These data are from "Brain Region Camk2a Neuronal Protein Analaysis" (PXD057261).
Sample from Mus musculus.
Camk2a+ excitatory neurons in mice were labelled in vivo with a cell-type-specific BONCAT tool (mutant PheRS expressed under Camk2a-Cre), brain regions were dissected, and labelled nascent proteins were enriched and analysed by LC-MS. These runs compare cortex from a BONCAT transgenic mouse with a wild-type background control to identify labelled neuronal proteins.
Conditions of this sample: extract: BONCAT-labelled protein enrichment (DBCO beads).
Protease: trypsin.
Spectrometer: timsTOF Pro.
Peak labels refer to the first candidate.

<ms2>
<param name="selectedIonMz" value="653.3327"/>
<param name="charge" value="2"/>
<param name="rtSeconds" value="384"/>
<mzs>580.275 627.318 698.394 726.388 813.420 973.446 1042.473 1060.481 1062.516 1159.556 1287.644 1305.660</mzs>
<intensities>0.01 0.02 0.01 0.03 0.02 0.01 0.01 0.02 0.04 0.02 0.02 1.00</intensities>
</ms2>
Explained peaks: 580.28 = y5, 1062.52 = y10, 627.32 = b6, 726.39 = b7 +V, 813.42 = b8 +S, 973.45 = b9 +C[Carbamidomethyl], 1060.48 = b10 +S, 1159.56 = b11 +V, 1042.47 = b10-H2O, 698.39 = a7, 1305.66 = precursor
Ranked matches:
1. SRPQSAVSC[Carbamidomethyl]SVK (99%)
Formula: C52H92N18O19S
Monoisotopic mass: 1304.6507 Da
Matched intensity: 98%
Cleavages seen: 7 of 11
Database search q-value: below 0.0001
Protein match: Protein cordon-bleu (Cobl, Q5NBX1)
Order taken from the database: S1-R2, P3-A6